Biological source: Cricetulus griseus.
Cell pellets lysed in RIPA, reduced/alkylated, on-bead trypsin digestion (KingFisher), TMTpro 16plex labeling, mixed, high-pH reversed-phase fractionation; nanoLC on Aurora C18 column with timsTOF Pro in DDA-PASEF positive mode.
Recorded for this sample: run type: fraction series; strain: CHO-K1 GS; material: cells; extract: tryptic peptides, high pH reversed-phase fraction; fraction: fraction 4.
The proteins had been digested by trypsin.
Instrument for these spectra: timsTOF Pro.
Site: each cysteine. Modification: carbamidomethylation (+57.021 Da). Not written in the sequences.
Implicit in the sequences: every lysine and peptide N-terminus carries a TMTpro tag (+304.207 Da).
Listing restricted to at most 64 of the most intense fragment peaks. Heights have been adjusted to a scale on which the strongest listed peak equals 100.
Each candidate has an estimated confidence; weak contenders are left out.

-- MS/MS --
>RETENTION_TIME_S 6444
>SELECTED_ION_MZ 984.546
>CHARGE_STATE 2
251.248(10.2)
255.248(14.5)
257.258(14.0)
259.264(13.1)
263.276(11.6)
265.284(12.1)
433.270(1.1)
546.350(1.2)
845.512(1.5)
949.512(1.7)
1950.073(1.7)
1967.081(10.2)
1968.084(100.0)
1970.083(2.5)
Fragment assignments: b1 at 433.270, b2 at 546.350, b4 at 845.512, y6 at 949.512, parent at 1968.084
Sequence: QIWLSSPCSGPK [90%]
PTMs: only the fixed ones
Monoisotopic mass: 1967.0796 Da
Matched intensity: 54%
Precursor neutral mass: 1967.077 Da